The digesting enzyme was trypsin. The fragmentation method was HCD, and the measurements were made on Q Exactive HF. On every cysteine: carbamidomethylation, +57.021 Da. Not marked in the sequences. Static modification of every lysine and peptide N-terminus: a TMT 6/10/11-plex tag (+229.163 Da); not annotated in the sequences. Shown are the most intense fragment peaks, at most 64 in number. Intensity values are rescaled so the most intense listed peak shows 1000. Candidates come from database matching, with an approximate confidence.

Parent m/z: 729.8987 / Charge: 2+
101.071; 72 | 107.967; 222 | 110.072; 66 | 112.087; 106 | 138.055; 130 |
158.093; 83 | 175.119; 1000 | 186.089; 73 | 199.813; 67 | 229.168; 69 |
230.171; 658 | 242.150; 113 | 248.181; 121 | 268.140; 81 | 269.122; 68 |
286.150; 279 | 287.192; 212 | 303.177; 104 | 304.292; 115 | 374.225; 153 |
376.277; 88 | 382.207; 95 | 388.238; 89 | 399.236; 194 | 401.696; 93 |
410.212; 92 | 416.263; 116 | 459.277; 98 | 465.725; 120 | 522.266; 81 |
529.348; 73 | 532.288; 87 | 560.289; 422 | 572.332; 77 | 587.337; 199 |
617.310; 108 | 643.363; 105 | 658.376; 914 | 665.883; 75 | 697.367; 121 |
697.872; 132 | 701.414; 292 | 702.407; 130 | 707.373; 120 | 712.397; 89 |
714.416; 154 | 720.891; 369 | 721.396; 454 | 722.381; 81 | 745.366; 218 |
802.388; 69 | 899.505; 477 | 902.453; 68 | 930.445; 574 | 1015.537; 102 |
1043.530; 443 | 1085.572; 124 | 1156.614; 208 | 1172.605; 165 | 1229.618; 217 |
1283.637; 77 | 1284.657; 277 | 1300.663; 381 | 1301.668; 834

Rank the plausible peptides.
GSGEGQGQILQR [99%]

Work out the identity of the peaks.
Imm-Q (101.071), Imm-R-NH3 (112.087), y1-NH3 (158.093), y1 (175.119), internal-GQ (186.089), intact tag (230.171), internal-QI (242.150), y2-NH3 (286.150), b1 (287.192), y2 (303.177), b2 (374.225), y3-NH3 (399.236), y3 (416.263), y4 (529.348), b4 (560.289), b5 (617.310), y6 (714.416), precursor-H2O++ (720.891), precursor-H2O++ 13C (721.396), b6 (745.366), b7 (802.388), y8 (899.505), a8 (902.453), b8 (930.445), a9 (1015.537), b9 (1043.530), y10 (1085.572), b10 (1156.614), y11 (1172.605), b11 (1284.657)